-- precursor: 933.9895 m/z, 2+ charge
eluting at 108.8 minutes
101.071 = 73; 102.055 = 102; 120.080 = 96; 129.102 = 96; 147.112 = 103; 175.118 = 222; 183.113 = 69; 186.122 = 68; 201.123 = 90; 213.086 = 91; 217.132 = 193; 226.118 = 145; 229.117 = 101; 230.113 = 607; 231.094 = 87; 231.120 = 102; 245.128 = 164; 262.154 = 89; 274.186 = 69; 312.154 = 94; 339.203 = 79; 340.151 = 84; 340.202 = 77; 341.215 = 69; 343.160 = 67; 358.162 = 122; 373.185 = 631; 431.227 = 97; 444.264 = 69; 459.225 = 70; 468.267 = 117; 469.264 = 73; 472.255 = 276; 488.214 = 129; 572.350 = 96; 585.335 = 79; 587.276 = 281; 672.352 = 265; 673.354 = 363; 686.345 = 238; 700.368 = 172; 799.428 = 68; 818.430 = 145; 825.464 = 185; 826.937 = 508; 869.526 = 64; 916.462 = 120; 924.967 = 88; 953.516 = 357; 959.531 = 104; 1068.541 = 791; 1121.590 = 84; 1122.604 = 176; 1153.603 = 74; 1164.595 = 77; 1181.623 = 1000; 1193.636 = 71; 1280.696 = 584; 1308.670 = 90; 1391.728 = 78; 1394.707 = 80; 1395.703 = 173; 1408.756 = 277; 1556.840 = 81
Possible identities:
1. VDPFQVLDQN[Ammonia-loss]GVGQLVR: 65%
Neutral mass: 1865.964 Da
Ion assignments:
101.071 = 73 "imm(Q)"; 102.055 = 102 "?"; 120.080 = 96 "imm(F)"; 129.102 = 96 "?"; 147.112 = 103 "?"; 175.118 = 222 "y1+"; 183.113 = 69 "?"; 186.122 = 68 "?"; 201.123 = 90 "internal-LD-CO"; 213.086 = 91 "internal-DP"; 217.132 = 193 "internal-PF-CO"; 226.118 = 145 "?"; 229.117 = 101 "internal-LD"; 230.113 = 607 "?"; 231.094 = 87 "?"; 231.120 = 102 "?"; 245.128 = 164 "internal-PF"; 262.154 = 89 "?"; 274.186 = 69 "y2+"; 312.154 = 94 "b3+"; 339.203 = 79 "?"; 340.151 = 84 "?"; 340.202 = 77 "?"; 341.215 = 69 "internal-QVL"; 343.160 = 67 "?"; 358.162 = 122 "?"; 373.185 = 631 "internal-PFQ"; 431.227 = 97 "a4+"; 444.264 = 69 "?"; 459.225 = 70 "b4+"; 468.267 = 117 "?"; 469.264 = 73 "?"; 472.255 = 276 "internal-PFQV"; 488.214 = 129 "internal-DPFQ"; 572.350 = 96 "y5+"; 585.335 = 79 "internal-PFQVL"; 587.276 = 281 "b5+"; 672.352 = 265 "?"; 673.354 = 363 "?"; 686.345 = 238 "b6+"; 700.368 = 172 "internal-PFQVLD"; 799.428 = 68 "b7+"; 818.430 = 145 "y15-NH3++"; 825.464 = 185 "y8+"; 826.937 = 508 "y15++"; 869.526 = 64 "?"; 916.462 = 120 "?"; 924.967 = 88 "prec-H2O++"; 953.516 = 357 "y9+"; 959.531 = 104 "?"; 1068.541 = 791 "y10+"; 1121.590 = 84 "?"; 1122.604 = 176 "?"; 1153.603 = 74 "?"; 1164.595 = 77 "y11-NH3+"; 1181.623 = 1000 "y11+"; 1193.636 = 71 "?"; 1280.696 = 584 "y12+"; 1308.670 = 90 "?"; 1391.728 = 78 "y13-NH3+"; 1394.707 = 80 "?"; 1395.703 = 173 "?"; 1408.756 = 277 "y13+"; 1556.840 = 81 "?"

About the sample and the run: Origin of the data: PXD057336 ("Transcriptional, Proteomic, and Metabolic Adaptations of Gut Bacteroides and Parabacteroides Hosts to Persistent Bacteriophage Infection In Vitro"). Proteins were cut into peptides with trypsin. Tandem mass spectra were obtained on Orbitrap Exploris 480 by means of HCD fragmentation.